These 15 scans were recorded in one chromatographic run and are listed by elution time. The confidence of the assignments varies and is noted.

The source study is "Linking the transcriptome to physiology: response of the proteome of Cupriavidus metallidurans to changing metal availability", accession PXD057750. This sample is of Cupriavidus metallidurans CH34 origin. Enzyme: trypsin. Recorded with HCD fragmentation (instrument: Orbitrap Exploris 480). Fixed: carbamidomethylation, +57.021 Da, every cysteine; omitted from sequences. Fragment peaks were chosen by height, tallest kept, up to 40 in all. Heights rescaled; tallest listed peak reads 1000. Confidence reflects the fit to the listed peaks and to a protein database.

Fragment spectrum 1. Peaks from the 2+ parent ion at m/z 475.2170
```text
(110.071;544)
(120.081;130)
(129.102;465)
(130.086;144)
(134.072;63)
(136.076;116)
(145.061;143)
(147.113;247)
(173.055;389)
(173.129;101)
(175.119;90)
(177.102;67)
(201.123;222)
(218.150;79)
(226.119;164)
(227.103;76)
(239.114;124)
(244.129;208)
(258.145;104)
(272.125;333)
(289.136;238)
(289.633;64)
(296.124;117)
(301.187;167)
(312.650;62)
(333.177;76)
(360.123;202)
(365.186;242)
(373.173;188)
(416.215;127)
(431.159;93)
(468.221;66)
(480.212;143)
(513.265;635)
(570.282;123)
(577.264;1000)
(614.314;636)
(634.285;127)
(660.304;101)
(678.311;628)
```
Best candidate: DGVTPDM(ox)AK (confidence 0.99)
Matched intensity: 76%
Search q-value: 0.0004
Organism: Cupriavidus metallidurans
Observed mass: 948.419 Da
Assignments: y(1)-H2O 129.102 | y(1)-NH3 130.086 | a(2) 145.061 | y(1) 147.113 | b(2) 173.055 | y(2)-NH3 201.123 | y(2) 218.150 | a(3) 244.129 | internal GVT 258.145 | b(3) 272.125 | y(5)++ 289.136 | y(3)-CH4SO 301.187 | internal PDM(ox) 360.123 | y(3) 365.186 | b(4) 373.173 | y(4)-CH4SO 416.215 | internal PDM(ox)A 431.159 | y(4) 480.212 | y(5)-CH4SO 513.265 | y(5) 577.264 | y(6)-CH4SO 614.314 | y(6)-H2O 660.304 | y(6) 678.311

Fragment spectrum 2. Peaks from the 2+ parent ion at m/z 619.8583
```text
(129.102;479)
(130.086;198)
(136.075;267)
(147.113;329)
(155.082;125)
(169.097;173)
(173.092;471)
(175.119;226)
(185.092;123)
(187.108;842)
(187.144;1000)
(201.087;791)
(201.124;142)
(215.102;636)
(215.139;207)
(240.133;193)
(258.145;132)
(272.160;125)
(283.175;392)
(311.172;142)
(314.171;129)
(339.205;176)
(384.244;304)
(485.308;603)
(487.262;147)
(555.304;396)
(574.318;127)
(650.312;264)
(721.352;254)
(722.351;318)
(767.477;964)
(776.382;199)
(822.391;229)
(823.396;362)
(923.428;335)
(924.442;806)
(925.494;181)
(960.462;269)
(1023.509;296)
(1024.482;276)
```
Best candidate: AELGTPGKPLQK (confidence 0.90)
Matched intensity: 37%
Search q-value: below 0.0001
Organism: Cupriavidus metallidurans
Observed mass: 1237.702 Da
Assignments: y(1)-H2O 129.102 | y(1)-NH3 130.086 | y(1) 147.113 | a(2) 173.092 | b(2) 201.087 | y(2)-NH3 258.145 | internal LGT 272.160 | internal PGK 283.175 | b(3) 314.171 | internal PLQ 339.205 | y(7)++ 384.244 | y(4) 485.308 | y(7) 767.477

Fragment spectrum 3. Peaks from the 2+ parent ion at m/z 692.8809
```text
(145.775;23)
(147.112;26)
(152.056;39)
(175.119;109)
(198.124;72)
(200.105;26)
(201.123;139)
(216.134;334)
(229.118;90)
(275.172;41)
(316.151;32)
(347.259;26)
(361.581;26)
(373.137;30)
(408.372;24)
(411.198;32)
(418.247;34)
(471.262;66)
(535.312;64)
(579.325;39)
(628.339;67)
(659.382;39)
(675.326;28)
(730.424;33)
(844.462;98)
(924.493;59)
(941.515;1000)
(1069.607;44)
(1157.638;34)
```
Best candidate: DLSKPNAQIAATR (confidence 0.99)
Matched intensity: 85%
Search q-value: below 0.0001
Organism: Cupriavidus metallidurans
Observed mass: 1383.747 Da
Assignments: y(1) 175.119 | internal SK-H2O 198.124 | internal AQ 200.105 | a(2) 201.123 | internal SK 216.134 | b(2) 229.118 | b(3) 316.151 | internal PNAQ 411.198 | y(4) 418.247 | y(9)++ 471.262 | y(10)++ 535.312 | y(6) 659.382 | y(7) 730.424 | y(8) 844.462 | y(9)-NH3 924.493 | y(9) 941.515 | y(10) 1069.607

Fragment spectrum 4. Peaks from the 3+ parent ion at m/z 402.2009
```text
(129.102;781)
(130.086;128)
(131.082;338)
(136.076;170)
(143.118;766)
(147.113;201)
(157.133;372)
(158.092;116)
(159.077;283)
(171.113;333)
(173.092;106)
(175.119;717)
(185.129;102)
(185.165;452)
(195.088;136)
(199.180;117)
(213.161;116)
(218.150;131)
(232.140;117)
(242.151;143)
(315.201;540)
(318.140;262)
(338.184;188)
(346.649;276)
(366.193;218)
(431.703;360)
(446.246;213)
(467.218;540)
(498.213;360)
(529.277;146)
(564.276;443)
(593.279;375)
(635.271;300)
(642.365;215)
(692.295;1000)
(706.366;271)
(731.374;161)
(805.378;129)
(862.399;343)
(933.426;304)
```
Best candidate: TGIAGIGHCYR (confidence 0.99)
Matched intensity: 61%
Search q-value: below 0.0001
Organism: Cupriavidus metallidurans
Observed mass: 1203.581 Da
Assignments: a(2) 131.082 | immonium Y 136.076 | internal GI-CO 143.118 | internal IA-CO 157.133 | y(1)-NH3 158.092 | b(2) 159.077 | internal GI 171.113 | y(1) 175.119 | internal IA 185.129 | internal GH 195.088 | internal GIA 242.151 | y(4)++ 318.140 | y(2) 338.184 | y(5)++ 346.649 | y(7)++ 431.703 | y(8)++ 467.218 | y(3) 498.213 | y(4) 635.271 | y(5) 692.295 | y(6) 805.378 | y(7) 862.399 | y(8) 933.426

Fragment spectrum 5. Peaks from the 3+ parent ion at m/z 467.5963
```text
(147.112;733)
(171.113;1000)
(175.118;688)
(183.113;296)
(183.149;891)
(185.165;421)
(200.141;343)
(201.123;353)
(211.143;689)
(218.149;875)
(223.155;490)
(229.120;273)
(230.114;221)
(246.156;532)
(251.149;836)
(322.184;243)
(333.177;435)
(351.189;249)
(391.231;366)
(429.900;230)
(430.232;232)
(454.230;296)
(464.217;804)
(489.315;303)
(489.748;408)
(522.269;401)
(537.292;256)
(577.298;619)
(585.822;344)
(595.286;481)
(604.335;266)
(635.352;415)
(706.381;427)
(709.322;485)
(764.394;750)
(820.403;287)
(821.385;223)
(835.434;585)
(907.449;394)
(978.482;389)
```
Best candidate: IPLVASDTDSVKR (confidence 0.99)
Matched intensity: 30%
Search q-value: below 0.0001
Organism: Cupriavidus metallidurans
Observed mass: 1399.767 Da
Assignments: y(1) 175.118 | a(2) 183.149 | b(2) 211.143 | y(12)+++ 429.900 | internal DSVK 430.232 | y(8)++ 454.230 | y(4) 489.315 | y(9)++ 489.748 | y(5) 604.335 | y(12)-H2O++ 635.352 | y(7) 820.403 | y(8) 907.449 | y(9) 978.482
Apparently also in the isolation window: HISEQNLLMDAK/3 at m/z 466.91, with y(1) 147.112 | y(2) 218.149 | b(2) 251.149 | y(3) 333.177 | y(4) 464.217 | y(5) 577.298 | b(5) 595.286 | b(6) 709.322

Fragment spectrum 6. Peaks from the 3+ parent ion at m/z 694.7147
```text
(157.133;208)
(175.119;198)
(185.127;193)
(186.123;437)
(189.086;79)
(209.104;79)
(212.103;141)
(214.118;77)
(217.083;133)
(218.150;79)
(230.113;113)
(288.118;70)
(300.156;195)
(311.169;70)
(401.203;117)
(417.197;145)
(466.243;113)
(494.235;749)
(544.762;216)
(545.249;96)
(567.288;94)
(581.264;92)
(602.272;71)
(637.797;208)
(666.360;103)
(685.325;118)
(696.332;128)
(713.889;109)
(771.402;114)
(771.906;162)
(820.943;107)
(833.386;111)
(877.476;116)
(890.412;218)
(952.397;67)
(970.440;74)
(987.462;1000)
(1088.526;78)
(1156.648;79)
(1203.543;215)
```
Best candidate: QTVLVDNRPGAGGIVGTGTAAK (confidence 0.90)
Matched intensity: 15%
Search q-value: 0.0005
Organism: Cupriavidus metallidurans
Observed mass: 2081.122 Da
Assignments: b(2)-H2O 212.103 | y(2) 218.150 | b(2) 230.113 | b(3)-H2O 311.169 | y(16)++ 713.889 | y(17)++ 771.402 | y(17)++ isotope 771.906 | y(18)++ 820.943 | y(19)++ 877.476

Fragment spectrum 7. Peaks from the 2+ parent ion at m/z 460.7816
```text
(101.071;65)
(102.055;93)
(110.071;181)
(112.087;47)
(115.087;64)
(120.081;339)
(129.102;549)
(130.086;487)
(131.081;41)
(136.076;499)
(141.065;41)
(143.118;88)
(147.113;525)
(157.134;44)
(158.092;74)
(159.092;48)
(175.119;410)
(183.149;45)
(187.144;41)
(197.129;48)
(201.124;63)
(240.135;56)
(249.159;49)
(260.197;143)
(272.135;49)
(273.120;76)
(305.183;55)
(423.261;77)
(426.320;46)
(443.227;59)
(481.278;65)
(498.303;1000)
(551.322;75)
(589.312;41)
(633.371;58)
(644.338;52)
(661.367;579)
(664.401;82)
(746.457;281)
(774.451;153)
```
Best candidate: RLLDYLK (confidence 0.90)
Matched intensity: 67%
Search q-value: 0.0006
Observed mass: 919.549 Da
Assignments: immonium R-NH3 112.087 | y(1)-H2O 129.102 | y(1)-NH3 130.086 | immonium Y 136.076 | y(1) 147.113 | y(2) 260.197 | y(3) 423.261 | b(4)-NH3 481.278 | b(4) 498.303 | a(5) 633.371 | b(5)-NH3 644.338 | b(5) 661.367 | a(6) 746.457 | b(6) 774.451

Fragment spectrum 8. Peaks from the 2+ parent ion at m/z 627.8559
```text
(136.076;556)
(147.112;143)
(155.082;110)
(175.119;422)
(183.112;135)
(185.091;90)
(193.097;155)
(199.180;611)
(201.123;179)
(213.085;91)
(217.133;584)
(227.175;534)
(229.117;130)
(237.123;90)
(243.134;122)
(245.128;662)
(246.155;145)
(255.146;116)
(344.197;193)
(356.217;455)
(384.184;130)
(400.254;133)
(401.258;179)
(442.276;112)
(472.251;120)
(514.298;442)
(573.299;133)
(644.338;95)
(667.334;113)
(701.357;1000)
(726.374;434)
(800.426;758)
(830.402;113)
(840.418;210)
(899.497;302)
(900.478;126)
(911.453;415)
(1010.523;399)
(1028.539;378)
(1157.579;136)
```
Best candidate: LIEVVGATPEAR (confidence 0.99)
Matched intensity: 51%
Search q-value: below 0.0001
Organism: Cupriavidus metallidurans
Observed mass: 1253.697 Da
Assignments: y(1) 175.119 | a(2) 199.180 | internal EV-CO 201.123 | b(2) 227.175 | internal EV 229.117 | internal IE 243.134 | y(2) 246.155 | b(3) 356.217 | y(4) 472.251 | y(5) 573.299 | y(6) 644.338 | y(7) 701.357 | y(8) 800.426 | y(9) 899.497 | y(10)-H2O 1010.523 | y(10) 1028.539

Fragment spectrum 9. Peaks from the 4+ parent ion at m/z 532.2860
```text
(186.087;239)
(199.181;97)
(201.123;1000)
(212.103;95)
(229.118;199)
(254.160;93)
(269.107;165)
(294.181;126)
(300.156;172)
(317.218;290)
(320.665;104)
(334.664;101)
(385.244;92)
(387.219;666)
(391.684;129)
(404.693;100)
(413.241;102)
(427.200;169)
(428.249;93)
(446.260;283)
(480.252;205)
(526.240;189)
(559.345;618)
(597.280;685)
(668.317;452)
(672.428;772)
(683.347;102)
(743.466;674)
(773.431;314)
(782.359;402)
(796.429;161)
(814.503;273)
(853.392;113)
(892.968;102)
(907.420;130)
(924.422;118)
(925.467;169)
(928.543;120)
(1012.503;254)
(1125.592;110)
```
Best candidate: DILSELEKPGRDPRPEFK (confidence 0.60)
Observed mass: 2125.115 Da
Assignments: a(2) 201.123 | b(2) 229.118 | y(2) 294.181 | y(6)++ 387.219 | y(6) 773.431 | y(15)++ 892.968

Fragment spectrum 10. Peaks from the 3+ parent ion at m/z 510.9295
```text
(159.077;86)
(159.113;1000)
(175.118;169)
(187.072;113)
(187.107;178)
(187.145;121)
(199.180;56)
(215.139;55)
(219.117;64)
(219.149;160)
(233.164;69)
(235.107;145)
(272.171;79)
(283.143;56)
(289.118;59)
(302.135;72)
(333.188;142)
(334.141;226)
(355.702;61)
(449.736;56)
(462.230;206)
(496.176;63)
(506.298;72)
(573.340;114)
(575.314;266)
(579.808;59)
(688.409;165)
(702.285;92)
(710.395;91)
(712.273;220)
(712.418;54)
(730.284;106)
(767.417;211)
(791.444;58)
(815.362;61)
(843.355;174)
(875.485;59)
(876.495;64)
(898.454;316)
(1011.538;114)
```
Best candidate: SVDAFLMGHSTLPR (confidence 0.99)
Matched intensity: 56%
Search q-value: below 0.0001
Organism: Cupriavidus metallidurans
Observed mass: 1529.767 Da
Assignments: internal DA-CO 159.077 | a(2) 159.113 | y(1) 175.118 | internal DA 187.072 | b(2) 187.107 | internal TL-CO 187.145 | internal TL 215.139 | y(2) 272.171 | b(3) 302.135 | internal DAF 334.141 | y(6)++ 355.702 | y(8)++ 449.736 | y(5) 573.340 | y(10)++ 579.808 | y(6) 710.395 | y(7) 767.417 | y(8) 898.454 | y(9) 1011.538

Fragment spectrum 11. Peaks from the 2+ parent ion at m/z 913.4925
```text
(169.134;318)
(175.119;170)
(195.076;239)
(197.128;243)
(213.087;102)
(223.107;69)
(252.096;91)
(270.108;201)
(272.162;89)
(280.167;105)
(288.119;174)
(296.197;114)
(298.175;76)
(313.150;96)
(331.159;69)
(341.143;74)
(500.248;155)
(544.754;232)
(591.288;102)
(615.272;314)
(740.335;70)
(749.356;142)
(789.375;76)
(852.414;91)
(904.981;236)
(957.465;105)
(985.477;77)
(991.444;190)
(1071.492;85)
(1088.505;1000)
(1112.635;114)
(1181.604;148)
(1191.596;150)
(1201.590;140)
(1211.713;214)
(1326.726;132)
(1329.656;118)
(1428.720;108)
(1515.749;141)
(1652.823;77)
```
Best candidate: RVEDDVPVLVIASGSNR (confidence 0.90)
Matched intensity: 27%
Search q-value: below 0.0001
Organism: Cupriavidus metallidurans
Observed mass: 1824.970 Da
Assignments: y(1) 175.119 | internal IAS 272.162 | internal VPV 296.197 | b(4) 500.248 | y(6) 591.288 | b(5) 615.272 | p-NH3++ 904.981 | y(11) 1112.635 | y(12) 1211.713 | y(13) 1326.726 | y(16)-NH3 1652.823

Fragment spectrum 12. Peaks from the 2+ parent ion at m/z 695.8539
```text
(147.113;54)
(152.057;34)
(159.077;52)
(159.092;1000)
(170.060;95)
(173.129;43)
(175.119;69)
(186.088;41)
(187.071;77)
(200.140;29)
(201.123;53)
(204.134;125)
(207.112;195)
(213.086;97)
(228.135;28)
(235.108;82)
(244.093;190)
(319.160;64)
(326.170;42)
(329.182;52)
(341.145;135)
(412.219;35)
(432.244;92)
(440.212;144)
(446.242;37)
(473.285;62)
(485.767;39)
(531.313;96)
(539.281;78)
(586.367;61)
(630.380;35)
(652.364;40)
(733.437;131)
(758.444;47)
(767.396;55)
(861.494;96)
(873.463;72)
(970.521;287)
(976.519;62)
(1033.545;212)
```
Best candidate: AYWPDQVVLDGK (confidence 0.99)
Matched intensity: 69%
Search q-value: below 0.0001
Organism: Cupriavidus metallidurans
Observed mass: 1389.693 Da
Assignments: y(1) 147.113 | immonium W 159.092 | internal QV-CO 200.140 | y(2) 204.134 | a(2) 207.112 | internal PD 213.086 | internal QV 228.135 | b(2) 235.108 | internal DQ 244.093 | y(3) 319.160 | internal PDQ 341.145 | y(4) 432.244 | internal PDQV 440.212 | y(9)++ 485.767 | y(5) 531.313 | internal PDQVV 539.281 | y(6) 630.380 | internal PDQVVL 652.364 | y(7) 758.444 | y(8) 873.463 | y(9) 970.521

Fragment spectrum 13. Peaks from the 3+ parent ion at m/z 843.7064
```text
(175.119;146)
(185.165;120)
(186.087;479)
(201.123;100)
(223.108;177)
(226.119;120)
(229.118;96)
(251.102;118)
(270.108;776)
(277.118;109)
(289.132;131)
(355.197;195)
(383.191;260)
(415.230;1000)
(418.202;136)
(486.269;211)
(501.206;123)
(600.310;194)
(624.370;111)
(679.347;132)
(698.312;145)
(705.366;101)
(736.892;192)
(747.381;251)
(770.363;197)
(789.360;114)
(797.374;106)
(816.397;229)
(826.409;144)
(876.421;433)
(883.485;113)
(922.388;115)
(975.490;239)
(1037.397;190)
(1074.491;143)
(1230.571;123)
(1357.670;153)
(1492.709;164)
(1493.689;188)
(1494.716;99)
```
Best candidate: ENSSFEEDYAPGDLVEFNAPGGGK (confidence 0.90)
Matched intensity: 46%
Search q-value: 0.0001
Organism: Cupriavidus metallidurans
Observed mass: 2528.097 Da
Assignments: internal APG 226.119 | internal PGD 270.108 | internal PGDL 383.191 | y(5) 415.230 | y(6) 486.269 | y(7) 600.310 | y(14)++ 679.347 | y(8) 747.381 | y(9) 876.421 | y(10) 975.490 | y(14) 1357.670

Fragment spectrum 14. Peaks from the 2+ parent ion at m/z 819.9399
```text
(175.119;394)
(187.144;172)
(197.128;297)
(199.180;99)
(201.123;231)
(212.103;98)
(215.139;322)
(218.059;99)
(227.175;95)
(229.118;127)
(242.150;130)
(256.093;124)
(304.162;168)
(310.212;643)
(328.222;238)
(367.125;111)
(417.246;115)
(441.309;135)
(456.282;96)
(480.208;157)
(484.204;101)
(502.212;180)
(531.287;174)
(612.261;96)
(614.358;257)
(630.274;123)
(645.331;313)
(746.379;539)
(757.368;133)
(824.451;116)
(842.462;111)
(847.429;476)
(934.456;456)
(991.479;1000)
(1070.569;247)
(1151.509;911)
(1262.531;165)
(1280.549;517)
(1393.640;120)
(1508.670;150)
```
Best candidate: QTLLFSATYPAAIDK (confidence 0.60)
Observed mass: 1637.865 Da
Assignments: b(2)-H2O 212.103 | b(4) 456.282 | y(6) 614.358

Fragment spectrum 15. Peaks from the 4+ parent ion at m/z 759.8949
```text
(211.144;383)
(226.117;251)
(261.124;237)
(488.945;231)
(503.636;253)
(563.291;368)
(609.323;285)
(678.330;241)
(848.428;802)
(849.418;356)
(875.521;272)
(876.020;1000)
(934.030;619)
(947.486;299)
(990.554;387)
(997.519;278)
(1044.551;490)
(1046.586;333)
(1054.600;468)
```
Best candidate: PIFHNLPDWLAHLETAHPVGIDMGLSR (confidence 0.90)
Matched intensity: 38%
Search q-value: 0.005
Organism: Cupriavidus metallidurans
Observed mass: 3035.550 Da
Assignments: b(2) 211.144 | y(5) 563.291 | b(5) 609.323 | y(6) 678.330 | y(8) 848.428 | y(9) 947.486 | y(10) 1044.551